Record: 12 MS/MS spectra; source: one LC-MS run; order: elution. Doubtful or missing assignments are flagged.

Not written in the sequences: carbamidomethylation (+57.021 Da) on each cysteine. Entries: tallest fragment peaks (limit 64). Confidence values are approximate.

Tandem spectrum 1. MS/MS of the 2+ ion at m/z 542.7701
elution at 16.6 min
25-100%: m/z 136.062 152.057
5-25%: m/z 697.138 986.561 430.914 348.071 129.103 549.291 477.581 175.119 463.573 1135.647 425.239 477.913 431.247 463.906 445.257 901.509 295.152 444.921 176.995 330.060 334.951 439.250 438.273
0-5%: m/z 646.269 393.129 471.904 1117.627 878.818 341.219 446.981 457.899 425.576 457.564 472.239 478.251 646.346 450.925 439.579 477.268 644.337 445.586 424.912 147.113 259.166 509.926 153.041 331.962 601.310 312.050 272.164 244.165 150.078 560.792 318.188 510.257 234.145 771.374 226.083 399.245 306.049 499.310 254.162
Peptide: RVSHS[Phospho]PPPK, probability 85%; alternatively RVS[Phospho]HSPPPK, probability 5%
The fragments leave the site open.
Chemical formula: C44H74N15O15P; Backbone bonds with an ion: 4 of 8; From protein: Serine/arginine repetitive matrix protein 1 (Srrm1, Q52KI8); Neutral mass: 1083.526 Da
Annotated peaks (best match): y1-H2O = 129.103; y1 = 147.113; y2 = 244.165; y3 = 341.219; y4 = 438.273; b5-H3PO4 = 549.291; b6-H3PO4 = 646.346

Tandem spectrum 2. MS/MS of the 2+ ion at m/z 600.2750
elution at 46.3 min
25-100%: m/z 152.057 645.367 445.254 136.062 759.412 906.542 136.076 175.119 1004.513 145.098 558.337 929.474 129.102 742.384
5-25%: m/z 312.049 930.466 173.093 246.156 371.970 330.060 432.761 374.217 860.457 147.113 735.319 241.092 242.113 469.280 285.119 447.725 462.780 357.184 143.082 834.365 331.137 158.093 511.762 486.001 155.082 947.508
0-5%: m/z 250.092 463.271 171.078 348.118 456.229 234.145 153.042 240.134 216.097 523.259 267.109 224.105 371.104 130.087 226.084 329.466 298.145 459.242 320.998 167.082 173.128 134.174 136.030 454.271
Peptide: TAS[Phospho]TNSIAQAR, probability 90%; alternatively T[Phospho]ASTNSIAQAR, probability 5%
The fragments leave the site open.
Chemical formula: C44H79N16O21P; Backbone bonds with an ion: 9 of 10; From protein: Guanine nucleotide-binding protein G(I)/G(S)/G(O) subunit gamma-12 (Gng12, Q9DAS9); Neutral mass: 1198.535 Da
Annotated peaks (best match): a2 = 145.098; b2-H2O = 155.082; y1-NH3 = 158.093; b2 = 173.093; y1 = 175.119; int TN = 216.097; b3-H3PO4 = 242.113; y2 = 246.156; y3-NH3 = 357.184; y3 = 374.217; y4 = 445.254; y5 = 558.337; y6 = 645.367; y7-NH3 = 742.384; y7 = 759.412; y8 = 860.457; y9-H3PO4 = 929.474

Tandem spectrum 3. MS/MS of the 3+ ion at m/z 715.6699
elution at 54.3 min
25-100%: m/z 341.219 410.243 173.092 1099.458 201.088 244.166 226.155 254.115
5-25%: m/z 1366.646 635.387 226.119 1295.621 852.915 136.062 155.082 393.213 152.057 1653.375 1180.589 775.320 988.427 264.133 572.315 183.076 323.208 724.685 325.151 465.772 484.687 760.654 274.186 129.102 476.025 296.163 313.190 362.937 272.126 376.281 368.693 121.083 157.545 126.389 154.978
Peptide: EAAADTSGREEPPTPKS[Phospho]PPK, probability 90%
Chemical formula: C87H142N25O36P; Backbone bonds with an ion: 5 of 19; From protein: Formin-like protein 1 (Fmnl1, Q9JL26); Neutral mass: 2143.988 Da
Annotated peaks: y1-H2O = 129.102; a2 = 173.092; b2-H2O = 183.076; b2 = 201.088; y2-H2O = 226.155; y2 = 244.166; b3-H2O = 254.115; b3 = 272.126; int PPT = 296.163; y3-H2O = 323.208; b4-H2O = 325.151; y3 = 341.219; int PPTP = 393.213; y4-H3PO4 = 410.243; y9-H3PO4^2 = 465.772; y6-H3PO4 = 635.387; b10 = 988.427; b11-H2O = 1099.458

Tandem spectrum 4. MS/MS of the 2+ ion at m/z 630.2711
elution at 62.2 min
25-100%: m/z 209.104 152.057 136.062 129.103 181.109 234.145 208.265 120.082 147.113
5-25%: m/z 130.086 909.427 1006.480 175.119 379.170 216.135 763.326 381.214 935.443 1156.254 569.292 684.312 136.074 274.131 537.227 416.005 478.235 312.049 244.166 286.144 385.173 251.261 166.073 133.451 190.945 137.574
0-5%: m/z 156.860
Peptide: HATS[Phospho]VDTSFSK, probability 60%; alternatively HAT[Phospho]SVDTSFSK, probability 35%
The fragments leave the site open.
From protein: Dedicator of cytokinesis protein 10 (Dock10, Q8BZN6); Neutral mass: 1258.528 Da
Annotated peaks (best match): immonium F = 120.082; y1-H2O = 129.103; y1-NH3 = 130.086; y1 = 147.113; a2 = 181.109; b2 = 209.104; y2-H2O = 216.135; y2 = 234.145; b4-H3PO4 = 379.170; y3 = 381.214; b5-H3PO4 = 478.235; y5 = 569.292; y6 = 684.312

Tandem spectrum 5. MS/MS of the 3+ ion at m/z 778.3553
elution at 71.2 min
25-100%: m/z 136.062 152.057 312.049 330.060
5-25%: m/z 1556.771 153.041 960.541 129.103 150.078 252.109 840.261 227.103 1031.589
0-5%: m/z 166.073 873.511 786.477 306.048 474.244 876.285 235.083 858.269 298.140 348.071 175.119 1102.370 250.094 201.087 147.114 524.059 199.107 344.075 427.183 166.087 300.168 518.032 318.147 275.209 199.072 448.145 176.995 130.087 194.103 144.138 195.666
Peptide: NHPGSDTS[Phospho]PEAEASSGGGGVALKK, probability 50%; alternatively NHPGS[Phospho]DTSPEAEASSGGGGVALKK, probability 30%; alternatively NHPGSDT[Phospho]SPEAEASSGGGGVALKK, probability 5%
The fragments leave the site open.
From protein: Large neutral amino acids transporter small subunit 2 (Slc7a8, Q9QXW9); Neutral mass: 2332.044 Da
Annotated peaks (best match): y1-H2O = 129.103; y1-NH3 = 130.087; y1 = 147.114; b2-NH3 = 235.083; b2 = 252.109; y2 = 275.209; y9 = 786.477; b8-H2O = 858.269; y10 = 873.511; b8 = 876.285; y11 = 960.541; y12 = 1031.589; b10 = 1102.370

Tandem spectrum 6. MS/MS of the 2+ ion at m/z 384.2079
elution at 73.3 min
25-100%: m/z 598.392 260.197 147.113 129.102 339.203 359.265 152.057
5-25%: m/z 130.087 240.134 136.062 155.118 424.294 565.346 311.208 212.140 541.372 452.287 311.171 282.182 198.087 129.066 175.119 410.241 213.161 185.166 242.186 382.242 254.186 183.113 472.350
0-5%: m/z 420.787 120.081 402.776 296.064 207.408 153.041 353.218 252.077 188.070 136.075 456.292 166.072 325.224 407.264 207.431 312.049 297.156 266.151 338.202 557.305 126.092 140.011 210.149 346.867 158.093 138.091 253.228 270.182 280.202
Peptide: AGS[Phospho]IVLK, probability 99%
Chemical formula: C31H59N8O12P; Backbone bonds with an ion: 5 of 6; From protein: Actin-related protein 2/3 complex subunit 5 (Arpc5, Q9CPW4); Neutral mass: 766.401 Da
Annotated peaks: b2 = 129.066; y1-H2O = 129.102; y1-NH3 = 130.087; y1 = 147.113; int IV-CO = 185.166; b3-H3PO4 = 198.087; int IV = 213.161; y2-H2O = 242.186; y2 = 260.197; b3 = 296.064; b4-H3PO4 = 311.171; y3 = 359.265; b5-H3PO4 = 410.241; y4 = 472.350; y5-H3PO4 = 541.372; y6-H3PO4 = 598.392

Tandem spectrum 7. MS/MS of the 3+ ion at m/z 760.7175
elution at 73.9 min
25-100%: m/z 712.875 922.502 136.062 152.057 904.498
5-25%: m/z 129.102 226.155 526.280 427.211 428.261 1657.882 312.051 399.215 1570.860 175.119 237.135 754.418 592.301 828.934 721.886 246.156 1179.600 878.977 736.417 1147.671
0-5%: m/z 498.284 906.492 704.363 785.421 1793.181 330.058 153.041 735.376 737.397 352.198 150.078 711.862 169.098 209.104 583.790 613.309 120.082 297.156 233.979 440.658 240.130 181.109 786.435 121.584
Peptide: FAAHVSPAQGS[Phospho]PKPAPAASPGVR, probability 90%
Chemical formula: C98H155N30O31P; Backbone bonds with an ion: 8 of 22; From protein: Transcription factor EB (Tfeb, Q9R210); Neutral mass: 2279.131 Da
Annotated peaks: immonium F = 120.082; y1 = 175.119; int PAQ = 297.156; a4 = 399.215; b4 = 427.211; y4 = 428.261; a5 = 498.284; b5 = 526.280; b6 = 613.309; y8-H2O = 736.417; y8-NH3 = 737.397; y8 = 754.418; y17-H3PO4^2 = 785.421; y18-H3PO4^2 = 828.934; y10-H2O = 904.498; y10 = 922.502; y12 = 1147.671

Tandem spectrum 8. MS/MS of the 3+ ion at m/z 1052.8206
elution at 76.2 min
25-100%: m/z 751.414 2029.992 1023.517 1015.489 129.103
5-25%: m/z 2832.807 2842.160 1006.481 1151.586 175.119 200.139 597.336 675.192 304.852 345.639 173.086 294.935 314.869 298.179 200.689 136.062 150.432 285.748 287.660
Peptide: AKEVENEQTPVS[Phospho]EPEEEKGSQPGPPVER, probability 55%
Neutral mass: 3155.440 Da
Annotated peaks: y1 = 175.119; b2 = 200.139; y5 = 597.336; y7 = 751.414; y10-NH3 = 1006.481; y19-H3PO4^2 = 1015.489; y10 = 1023.517; y19-H3PO4 = 2029.992

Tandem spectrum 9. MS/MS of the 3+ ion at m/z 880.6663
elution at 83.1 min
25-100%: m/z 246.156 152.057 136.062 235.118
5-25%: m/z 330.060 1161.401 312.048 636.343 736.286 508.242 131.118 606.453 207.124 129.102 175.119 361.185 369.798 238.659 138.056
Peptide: LCPHEQEDADCSS[Phospho]ES[Phospho]VKFDAR, probability 30%; alternatively LCPHEQEDADCS[Phospho]S[Phospho]ESVKFDAR, probability 30%; alternatively LCPHEQEDADCS[Phospho]SES[Phospho]VKFDAR, probability 30%
The fragments leave the site open.
From protein: Macrophage scavenger receptor types I and II (Msr1, P30204); Neutral mass: 2638.977 Da
Annotated peaks (best match): y1 = 175.119; y2 = 246.156; y3 = 361.185; b4 = 508.242; y5 = 636.343; int PHEQED = 736.286

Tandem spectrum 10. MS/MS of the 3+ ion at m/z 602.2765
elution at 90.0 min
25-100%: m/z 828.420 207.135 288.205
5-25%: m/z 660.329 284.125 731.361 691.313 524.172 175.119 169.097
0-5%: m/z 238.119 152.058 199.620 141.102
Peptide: STS[Phospho]PAPADVAPAQEDLR, probability 60%; alternatively S[Phospho]TSPAPADVAPAQEDLR, probability 15%; alternatively ST[Phospho]SPAPADVAPAQEDLR, probability 10%
The fragments leave the site open.
From protein: Ras GTPase-activating protein-binding protein 1 (G3bp1, P97855); Neutral mass: 1803.808 Da
Annotated peaks (best match): int PA-CO = 141.102; int PA = 169.097; y1 = 175.119; int PAD = 284.125; y2 = 288.205; b5 = 524.172; y5 = 660.329; y6 = 731.361; y7 = 828.420

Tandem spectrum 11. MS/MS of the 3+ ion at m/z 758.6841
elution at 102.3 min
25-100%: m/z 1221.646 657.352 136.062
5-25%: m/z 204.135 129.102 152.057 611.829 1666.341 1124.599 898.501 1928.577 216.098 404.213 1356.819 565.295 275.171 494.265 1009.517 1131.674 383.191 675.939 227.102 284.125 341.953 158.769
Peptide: SQGGGDSVS[Phospho]PTPPEGLAPGVEAGK, probability 65%; alternatively SQGGGDS[Phospho]VSPTPPEGLAPGVEAGK, probability 15%; alternatively SQGGGDSVSPT[Phospho]PPEGLAPGVEAGK, probability 10%
The fragments leave the site open.
From protein: Active breakpoint cluster region-related protein (Abr, Q5SSL4); Neutral mass: 2273.030 Da
Annotated peaks (best match): y1-H2O = 129.102; y2 = 204.135; b2 = 216.098; int PE = 227.102; y3 = 275.171; int PEG = 284.125; int PGVE = 383.191; y4 = 404.213; int PPEGL = 494.265; int PPEGLA = 565.295; y7 = 657.352; y10 = 898.501; y11-H2O = 1009.517; y12 = 1124.599; y13 = 1221.646

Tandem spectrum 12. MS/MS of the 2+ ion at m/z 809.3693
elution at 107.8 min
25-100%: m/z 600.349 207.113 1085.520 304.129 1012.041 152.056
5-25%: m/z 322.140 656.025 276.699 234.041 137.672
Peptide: SFSLAS[Phospho]SGNSPISQR, probability 25%; alternatively SFSLASSGNS[Phospho]PISQR, probability 20%; alternatively SFSLASS[Phospho]GNSPISQR, probability 15%
The fragments leave the site open.
Neutral mass: 1616.724 Da
Annotated peaks (best match): a2 = 207.113; b3-H2O = 304.129; b3 = 322.140; y5 = 600.349; y11-H3PO4 = 1085.520

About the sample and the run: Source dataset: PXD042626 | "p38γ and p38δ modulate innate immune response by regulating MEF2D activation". The biological material was derived from Mus musculus. The study asks which substrates the alternative p38 kinases p38γ and p38δ phosphorylate in LPS-stimulated macrophages, using mice expressing kinase-inactive p38γ and lacking p38δ (KIKO), double knockout mice and wild type. Peritoneal macrophages, unstimulated or LPS-stimulated, were compared by phosphoproteomics in triplicate. Peptides were generated by digestion with trypsin. The instrument in this experiment was Q Exactive HF.